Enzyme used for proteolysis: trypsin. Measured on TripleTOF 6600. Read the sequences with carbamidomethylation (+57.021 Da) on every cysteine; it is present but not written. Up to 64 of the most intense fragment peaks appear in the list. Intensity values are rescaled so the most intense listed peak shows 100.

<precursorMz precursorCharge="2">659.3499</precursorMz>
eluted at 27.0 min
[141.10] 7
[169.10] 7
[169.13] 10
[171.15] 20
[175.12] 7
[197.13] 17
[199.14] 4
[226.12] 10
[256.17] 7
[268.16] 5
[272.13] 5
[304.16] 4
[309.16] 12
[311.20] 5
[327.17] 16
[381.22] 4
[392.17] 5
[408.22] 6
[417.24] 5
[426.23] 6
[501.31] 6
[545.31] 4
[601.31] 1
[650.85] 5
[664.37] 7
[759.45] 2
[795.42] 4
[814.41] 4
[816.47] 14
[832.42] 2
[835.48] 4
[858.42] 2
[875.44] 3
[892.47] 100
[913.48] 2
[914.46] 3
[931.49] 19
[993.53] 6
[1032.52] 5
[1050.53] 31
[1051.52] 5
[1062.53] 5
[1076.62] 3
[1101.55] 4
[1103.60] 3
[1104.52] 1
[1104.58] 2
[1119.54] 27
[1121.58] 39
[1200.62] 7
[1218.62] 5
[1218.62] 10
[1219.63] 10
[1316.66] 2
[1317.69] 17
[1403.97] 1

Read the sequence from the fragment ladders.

For the precursor at m/z 659.3499 in charge state 2+, the neutral mass is 1316.685 Da.

y ions, from the C-terminus, starting at water plus a proton (19.018):
y1 175.12: +156.10 = R
y(n) 501.31: +326.19 = a stretch of undetermined residues
y(n) 664.37: +163.06 = Y
y(n) 795.42: +131.05 = M
y(n) 892.47: +97.05 = P
y(n) 993.53: +101.06 = T
y(n) 1050.53: +57.00 = G
y(n) 1121.58: +71.05 = A
y(n) 1218.62: +97.04 = P
From the last y ion up to MH+: 99.07 = V

We read the b series from the N-terminus, starting from a proton (1.007):
b2 197.13: +196.12 = a gap (could be P + V, in either order)
b3 268.16: +71.03 = A
b5 426.23: +158.07 = a gap (could be A + S, or G + T, in either order)

Result: VPAGTPMY[gap 326.19]R, incomplete where a mass is shown.

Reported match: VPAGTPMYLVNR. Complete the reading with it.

- LVN: calculated 326.195, observed 326.19
The peptide's calculated mass is 1316.691 Da.

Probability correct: 99%
Peak labels:
892.47,y7
1121.58,y10
1050.53,y9
197.13,b2
1317.69,prec
327.17,internal PAGT
169.13,a2
226.12,internal PAG
1218.62,y11
1219.63,y11 isotope
169.10,internal PA
175.12,y1
664.37,y5
1200.62,y11-H2O
501.31,y4
408.22,b5-H2O
426.23,b5
993.53,y8
268.16,b3
272.13,y2-NH3
1032.52,y9-H2O
795.42,y6
875.44,y7-NH3
601.31,y11-NH3++